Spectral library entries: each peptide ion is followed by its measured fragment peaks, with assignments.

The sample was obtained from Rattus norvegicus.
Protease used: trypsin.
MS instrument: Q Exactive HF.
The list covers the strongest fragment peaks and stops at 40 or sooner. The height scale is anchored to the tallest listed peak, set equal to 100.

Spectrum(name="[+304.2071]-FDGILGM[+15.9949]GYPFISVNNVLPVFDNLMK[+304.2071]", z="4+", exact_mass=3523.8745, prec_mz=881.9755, peaks=[(120.081, 15, "imm. F"), (136.076, 37, "imm. Y"), (169.133, 14, "int. PV-CO"), (197.128, 11, "int. PV"), (205.064, 17, "int. GM[+15.9949]"), (217.133, 16, "int. PF-CO"), (245.128, 20, "int. PF"), (262.086, 16, "int. GM[+15.9949]G"), (328.162, 12, "int. VNN"), (348.257, 22), (358.212, 10, "int. PFI"), (427.233, 12, "int. VNNV"), (451.320, 56, "y1"), (459.224, 11, "int. PVFD"), (514.262, 12), (567.310, 12, "b2"), (582.360, 79, "y2"), (686.351, 15, "int. PVFDNL"), (695.445, 16, "y3"), (709.420, 23, "a4"), (737.415, 100, "b4"), (772.398, 11), (809.487, 21, "y4"), (850.499, 88, "b5"), (871.467, 22), (907.521, 71, "b6"), (924.514, 17, "y5"), (1047.580, 12, "b8-CH4SO"), (1054.556, 32, "b7"), (1071.582, 24, "y6"), (1111.578, 53, "b8"), (1182.648, 22), (1210.643, 15, "b9-CH4SO"), (1246.648, 14, "a9"), (1247.654, 23), (1250.681, 15, "y8-NH3"), (1267.704, 90, "y8"), (1274.641, 59, "b9"), (1380.790, 23, "y9"), (1763.081, 25)])
Match probability: 99%

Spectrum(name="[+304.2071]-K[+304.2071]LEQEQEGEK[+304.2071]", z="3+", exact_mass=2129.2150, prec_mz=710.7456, peaks=[(230.170, 8), (233.180, 7), (305.214, 6, "cleaved tag"), (451.320, 11, "y1"), (637.384, 18, "y3"), (737.516, 9, "b1"), (747.423, 8, "b7²⁺"), (766.426, 11, "y4"), (850.599, 4, "b2"), (894.485, 8, "y5"), (951.032, 4), (979.643, 12, "b3"), (1023.528, 6, "y6"), (1076.609, 4), (1080.621, 5), (1107.702, 9, "b4"), (1151.587, 5, "y7"), (1208.749, 4, "a5"), (1236.744, 15, "b5"), (1280.631, 4, "y8"), (1336.717, 6), (1364.802, 12, "b6"), (1393.715, 7, "y9"), (1522.783, 5), (1679.910, 9, "b9"), (1737.911, 5), (1743.934, 5), (1790.923, 9), (1798.953, 10), (1808.947, 34), (1815.970, 33), (1826.015, 6), (1898.046, 5), (1952.064, 17), (1956.076, 16), (1969.083, 76), (1973.096, 100), (2000.093, 5), (2112.201, 12), (2130.221, 83, "precursor")])
Match probability: 99%